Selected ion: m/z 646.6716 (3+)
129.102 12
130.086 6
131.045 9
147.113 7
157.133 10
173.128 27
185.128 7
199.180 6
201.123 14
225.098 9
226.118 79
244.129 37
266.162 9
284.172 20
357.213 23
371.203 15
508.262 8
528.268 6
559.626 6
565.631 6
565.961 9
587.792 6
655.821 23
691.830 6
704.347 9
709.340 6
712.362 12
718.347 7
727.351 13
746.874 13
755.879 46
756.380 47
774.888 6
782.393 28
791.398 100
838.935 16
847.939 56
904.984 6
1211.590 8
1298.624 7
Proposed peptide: [Carbamyl]-SLLASLHTSRSAYHSHK (90%)
Monoisotopic mass: 1936.9868 Da
Intensity explained: 88%
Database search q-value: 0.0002
Measured neutral mass: 1936.993 Da
Fragment matches: y1-H2O = 129.102 | y1-NH3 = 130.086 | b1 = 131.045 | y1 = 147.113 | internal-LA-CO = 157.133 | internal-SL-CO = 173.128 | internal-LA = 185.128 | internal-SL = 201.123 | internal-HS = 225.098 | b2-H2O = 226.118 | b2 = 244.129 | y2-H2O = 266.162 | y2 = 284.172 | b3 = 357.213 | y3 = 371.203 | y4 = 508.262 | y15 3+ = 565.631 | y15 3+ 13C = 565.961 | y11 2+ = 655.821 | y12 2+ = 712.362 | y13-H2O 2+ = 746.874 | y13 2+ = 755.879 | y13 2+ 13C = 756.380 | y14-H2O 2+ = 782.393 | y14 2+ = 791.398 | y15-H2O 2+ = 838.935 | y15 2+ = 847.939

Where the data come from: The digestion used trypsin. MS instrument: Orbitrap Exploris 480 | fragmentation: HCD.